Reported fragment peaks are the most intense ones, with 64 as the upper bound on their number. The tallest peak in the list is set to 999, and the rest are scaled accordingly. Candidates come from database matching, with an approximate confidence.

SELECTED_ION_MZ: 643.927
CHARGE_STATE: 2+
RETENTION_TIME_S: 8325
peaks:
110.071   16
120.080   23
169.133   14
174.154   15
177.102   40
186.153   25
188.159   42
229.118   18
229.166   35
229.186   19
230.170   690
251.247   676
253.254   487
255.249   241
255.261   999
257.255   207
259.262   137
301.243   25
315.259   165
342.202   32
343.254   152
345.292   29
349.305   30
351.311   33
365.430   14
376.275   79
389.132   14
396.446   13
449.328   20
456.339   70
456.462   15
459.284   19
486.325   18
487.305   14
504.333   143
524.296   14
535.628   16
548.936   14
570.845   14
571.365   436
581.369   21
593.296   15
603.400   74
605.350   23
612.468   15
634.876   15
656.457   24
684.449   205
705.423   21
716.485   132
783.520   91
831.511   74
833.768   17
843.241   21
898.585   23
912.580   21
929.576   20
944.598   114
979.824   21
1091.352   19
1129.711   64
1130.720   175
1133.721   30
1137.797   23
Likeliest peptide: (+229.16)-ILDLVQK(+229.16)
How sure: fairly confident, 95%
Other contenders: -
Chemical formula: C54[13C]8H109N11[15N]2O15; Calculated monoisotopic mass: 1285.8375 Da; Share of listed intensity explained: 40%; Bonds covered: 6 of 6; Precursor neutral mass: 1285.839 Da
Interpreted peaks:
whole tag: 230.170
b3: 571.365
b4: 684.449
a1: 315.259
b1: 343.254
y2: 504.333
y4: 716.485
y6: 944.598
b5: 783.520
y1: 376.275
y3: 603.400
y5: 831.511
b2: 456.339
int. LDL: 342.202
a4: 656.457
y2-H2O: 486.325
y2-NH3: 487.305

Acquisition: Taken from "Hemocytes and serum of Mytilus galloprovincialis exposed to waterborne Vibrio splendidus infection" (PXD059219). Species: Mytilus galloprovincialis. Mediterranean mussels were challenged with waterborne Vibrio splendidus for 24 hours and hemolymph proteomes were compared with unchallenged controls. Hemocytes and serum were analysed separately, each as a TMT 10-plex of 5 control and 5 infected pools, fractionated into 8 high-pH fractions. The peptides come from proteins digested with trypsin. MS instrument: LTQ Orbitrap Elite.